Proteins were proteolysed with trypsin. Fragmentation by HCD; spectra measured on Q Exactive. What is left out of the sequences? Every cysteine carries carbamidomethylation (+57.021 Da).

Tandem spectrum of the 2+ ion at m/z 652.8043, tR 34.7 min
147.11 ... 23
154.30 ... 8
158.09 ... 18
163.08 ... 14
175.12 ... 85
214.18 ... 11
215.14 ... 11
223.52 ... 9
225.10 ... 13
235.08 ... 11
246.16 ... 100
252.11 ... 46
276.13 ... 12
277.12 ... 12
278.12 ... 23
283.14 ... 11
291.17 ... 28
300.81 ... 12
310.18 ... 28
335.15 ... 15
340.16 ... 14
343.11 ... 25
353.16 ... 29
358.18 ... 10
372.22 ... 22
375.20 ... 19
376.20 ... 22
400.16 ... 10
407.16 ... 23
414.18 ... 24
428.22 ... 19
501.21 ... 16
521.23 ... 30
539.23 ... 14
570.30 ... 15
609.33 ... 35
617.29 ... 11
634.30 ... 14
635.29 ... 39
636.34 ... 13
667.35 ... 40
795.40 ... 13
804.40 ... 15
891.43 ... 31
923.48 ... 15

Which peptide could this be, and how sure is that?
(+42.01)-AYHSGYGVHGSK
Estimated confidence: 0.99

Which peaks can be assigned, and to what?
147.11  y1
277.12  b2
291.17  y3
414.18  b3
428.22  y4
501.21  b4
804.40  y8
891.43  y9

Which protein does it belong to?
Protein YIF1 (Yif1a, F7F3S4), residues 2 to 13; the same sequence is also encoded elsewhere (other genes: 1).